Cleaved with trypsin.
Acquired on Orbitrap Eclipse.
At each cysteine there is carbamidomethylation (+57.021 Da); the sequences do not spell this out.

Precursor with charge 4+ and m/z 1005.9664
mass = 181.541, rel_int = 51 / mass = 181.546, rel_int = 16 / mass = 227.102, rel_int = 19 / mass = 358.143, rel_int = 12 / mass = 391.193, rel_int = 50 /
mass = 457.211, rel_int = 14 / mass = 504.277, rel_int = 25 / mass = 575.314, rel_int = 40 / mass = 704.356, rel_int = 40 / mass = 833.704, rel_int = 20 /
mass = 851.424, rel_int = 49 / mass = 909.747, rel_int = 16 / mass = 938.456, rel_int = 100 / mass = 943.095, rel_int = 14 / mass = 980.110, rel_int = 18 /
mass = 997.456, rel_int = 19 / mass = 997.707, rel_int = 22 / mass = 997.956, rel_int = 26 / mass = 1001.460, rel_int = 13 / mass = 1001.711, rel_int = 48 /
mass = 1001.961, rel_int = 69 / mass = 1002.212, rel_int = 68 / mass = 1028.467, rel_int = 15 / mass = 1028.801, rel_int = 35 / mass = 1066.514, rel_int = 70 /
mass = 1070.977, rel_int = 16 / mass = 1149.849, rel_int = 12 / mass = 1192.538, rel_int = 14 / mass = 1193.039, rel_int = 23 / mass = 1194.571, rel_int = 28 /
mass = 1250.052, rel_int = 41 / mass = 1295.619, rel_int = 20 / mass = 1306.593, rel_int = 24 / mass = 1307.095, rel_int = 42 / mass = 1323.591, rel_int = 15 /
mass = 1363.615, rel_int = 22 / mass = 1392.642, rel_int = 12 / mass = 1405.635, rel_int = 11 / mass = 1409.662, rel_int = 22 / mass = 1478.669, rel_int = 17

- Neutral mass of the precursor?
  The expression (m/z − 1.00728) × 4 evaluates to 4019.836 Da.

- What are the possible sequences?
  1. PEMVVGWYHSHPGFGCWLSGVDINTQQSFEALSER (firm, 99%)

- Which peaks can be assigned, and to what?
  b2 (227.102), b3 (358.143), y3 (391.193), b4 (457.211), y4 (504.277), y5 (575.314), y6 (704.356), b22+++ (833.704), y7 (851.424), y8 (938.456), b25+++ (943.095), p-H2O++++ (1001.460), p-NH3++++ (1001.711), p-NH3++++ isotope (1001.961), p-NH3++++ 2nd isotope (1002.212), b27+++ (1028.467), b27+++ isotope (1028.801), y9 (1066.514), b18++ (1070.977), b21++ (1192.538), b21++ isotope (1193.039), y10 (1194.571), b22++ (1250.052), y11 (1295.619), b23++ (1306.593), b23++ isotope (1307.095), b11 (1323.591), b24++ (1363.615), y12-NH3 (1392.642), b25-NH3++ (1405.635), y12 (1409.662)